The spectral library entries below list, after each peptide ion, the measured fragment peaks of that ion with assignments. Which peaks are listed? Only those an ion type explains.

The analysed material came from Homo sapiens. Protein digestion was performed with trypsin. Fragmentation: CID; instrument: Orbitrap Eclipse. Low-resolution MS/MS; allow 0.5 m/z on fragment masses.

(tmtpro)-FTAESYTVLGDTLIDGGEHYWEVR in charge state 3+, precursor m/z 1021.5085
552.94: 37 [b_7^2+]
566.92: 78 [y_9^2+]
589.31: 36 [y_4]
602.42: 21 [b_8^2+]
624.43: 27 [b_3 or y_10^2+]
681.01: 15 [y_11^2+]
737.49: 14 [y_12^2+]
752.40: 46 [y_5]
753.44: 55 [b_4]
754.36: 19 [b_4 isotope]
788.07: 43 [y_13^2+]
795.39: 25 [b_12^2+]
822.48: 16 [b_5-18]
840.44: 27 [b_5]
843.15: 32 [b_13-18^2+]
874.17: 23 [y_15^2+]
889.43: 41 [y_6]
890.52: 18 [y_6 isotope]
930.58: 21 [y_16^2+]
985.53: 14 [b_6-18 or b_16-18^2+]
1003.55: 22 [b_6]
1075.51: 20 [y_8]
1086.51: 36 [b_7-18]
1104.50: 30 [b_7]
1132.50: 78 [y_9]
1133.48: 30 [y_9 isotope]
1156.22: 54 [b_19^2+]
1185.60: 33 [b_8-18]
1186.61: 18 [b_8-18 isotope]
1203.61: 41 [b_8]
1204.57: 22 [b_8 isotope]
1237.77: 60 [b_20^2+]
1247.51: 100 [y_10]
1248.52: 48 [y_10 isotope]
1316.72: 36 [b_9]
1317.67: 19 [b_9 isotope]
1330.94: 41 [b_21^2+]
1360.59: 64 [y_11]
1361.61: 38 [y_11 isotope]
1395.43: 74 [b_22^2+]
1445.02: 43 [b_23^2+]
1473.72: 18 [y_12]
1474.67: 18 [y_12 isotope]
1488.71: 25 [b_11]
1489.73: 14 [b_11 isotope]
1746.82: 25 [y_15]
1747.82: 21 [y_15 isotope]
1930.96: 25 [b_15]
1931.88: 23 [b_15 isotope]
How sure: almost certain, 99%